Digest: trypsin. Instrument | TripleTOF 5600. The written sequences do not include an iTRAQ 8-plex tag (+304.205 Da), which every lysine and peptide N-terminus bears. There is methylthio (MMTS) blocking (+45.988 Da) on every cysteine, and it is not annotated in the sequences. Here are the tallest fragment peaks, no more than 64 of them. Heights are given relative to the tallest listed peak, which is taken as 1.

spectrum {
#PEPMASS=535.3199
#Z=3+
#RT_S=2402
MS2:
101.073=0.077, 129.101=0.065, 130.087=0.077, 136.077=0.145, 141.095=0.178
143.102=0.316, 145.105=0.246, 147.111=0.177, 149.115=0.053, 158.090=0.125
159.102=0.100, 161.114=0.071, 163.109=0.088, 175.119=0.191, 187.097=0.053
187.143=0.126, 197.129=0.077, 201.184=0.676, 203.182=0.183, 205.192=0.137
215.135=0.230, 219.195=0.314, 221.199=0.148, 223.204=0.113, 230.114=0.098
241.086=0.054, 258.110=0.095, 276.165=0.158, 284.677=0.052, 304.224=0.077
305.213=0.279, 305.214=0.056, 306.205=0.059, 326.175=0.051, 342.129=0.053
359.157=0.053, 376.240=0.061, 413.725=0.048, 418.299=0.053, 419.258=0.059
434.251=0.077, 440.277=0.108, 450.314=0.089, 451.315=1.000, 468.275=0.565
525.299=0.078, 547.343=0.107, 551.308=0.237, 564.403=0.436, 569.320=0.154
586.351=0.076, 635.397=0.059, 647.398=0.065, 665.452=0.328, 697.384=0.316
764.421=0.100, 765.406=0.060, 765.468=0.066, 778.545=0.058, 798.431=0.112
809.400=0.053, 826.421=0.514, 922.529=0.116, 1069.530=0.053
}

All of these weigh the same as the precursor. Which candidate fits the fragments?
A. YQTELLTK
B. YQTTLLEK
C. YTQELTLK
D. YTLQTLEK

C fits best. Series b and y, matched ions: 6 for A, 4 for B, 8 for C and 3 for D.

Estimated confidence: 0.99
Annotation: Y immonium 136.08, whole tag 305.21, TQE internal 359.16, a1 440.28, y1 451.32, b1 468.28, b2-H2O 551.31, y2 564.40, b2 569.32, y3 665.45, b3 697.38, y4 778.55, a4 798.43, b4-NH3 809.40, b4 826.42